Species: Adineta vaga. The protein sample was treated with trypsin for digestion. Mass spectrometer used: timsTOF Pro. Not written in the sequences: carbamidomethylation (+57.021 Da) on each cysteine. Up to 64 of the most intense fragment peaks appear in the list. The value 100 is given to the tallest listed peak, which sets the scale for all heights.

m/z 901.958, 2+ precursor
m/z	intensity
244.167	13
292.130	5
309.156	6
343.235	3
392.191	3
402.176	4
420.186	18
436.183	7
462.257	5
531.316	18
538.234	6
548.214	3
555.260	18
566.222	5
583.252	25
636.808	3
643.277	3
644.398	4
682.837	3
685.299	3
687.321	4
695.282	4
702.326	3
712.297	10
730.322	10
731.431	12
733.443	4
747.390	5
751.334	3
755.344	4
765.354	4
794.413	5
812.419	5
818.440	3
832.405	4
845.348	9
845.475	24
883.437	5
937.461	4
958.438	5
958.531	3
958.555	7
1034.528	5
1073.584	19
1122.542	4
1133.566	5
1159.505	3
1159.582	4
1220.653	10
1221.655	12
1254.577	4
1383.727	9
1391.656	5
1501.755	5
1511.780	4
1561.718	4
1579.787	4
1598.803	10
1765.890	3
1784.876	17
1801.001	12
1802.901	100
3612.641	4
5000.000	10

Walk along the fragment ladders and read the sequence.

The precursor is at m/z 901.958, its charge is 2+, and its neutral mass is 1801.901 Da.

The y-ion series, read from the C-terminus, with a start of 19.018 (water plus a proton):
y2 244.167: +225.149 = maybe K + P; order not shown
y3 343.235: +99.068 = V
y5 531.316: +188.081 = maybe G + M, or S + T; order not shown
y6 644.398: +113.082 = L/I
y7 731.431: +87.033 = S
y8 845.475: +114.044 = N
y9 958.555: +113.080 = L/I
y10 1073.584: +115.029 = D
y11 1220.653: +147.069 = F
y12 1383.727: +163.074 = Y
y13 1511.780: +128.053 = Q
y14 1598.803: +87.023 = S
Mass difference, last y ion to MH+: 204.11 = maybe F + G; order not shown

The b ions, taken from the N-terminus, build up from a proton (1.007):
b? 292.130: +291.123 = maybe Q + Y; order not shown
b? 420.186: +128.056 = Q
b? 583.252: +163.066 = Y
b? 730.322: +147.070 = F
b? 845.348: +115.026 = D
b? 958.438: +113.090 = L/I
b? 1159.505: +201.067 = maybe N + S; order not shown

Reading, N- to C-terminus: <204.11>SQYFDLNSL<188.081>V<225.149> (unresolved stretches are given as masses). L is written for L/I.

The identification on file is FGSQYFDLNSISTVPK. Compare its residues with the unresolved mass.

FG weighs 204.090, for the gap of 204.11.
ST weighs 188.080, for the gap of 188.081.
PK weighs 225.148, for the gap of 225.149.
Its calculated mass is 1801.889 Da, and the precursor gives 1801.901.

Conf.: 0.99
Fragment matches:
ion	m/z
y2+	244.17
b3+	292.13
y3+	343.24
a4+	392.19
b4-H2O+	402.18
b4+	420.19
internal-GSQY	436.18
y5+	531.32
a5+	555.26
b5-NH3+	566.22
b5+	583.25
y6+	644.40
a6+	702.33
b6+	730.32
y7+	731.43
y13-H2O++	747.39
b7+	845.35
y8+	845.48
b8+	958.44
y9+	958.56
y10+	1073.58
b10+	1159.51
y11+	1220.65
y11+ iso1	1221.66
b11-H2O+	1254.58
y12+	1383.73
y13+	1511.78
y14+	1598.80
precursor+	1802.90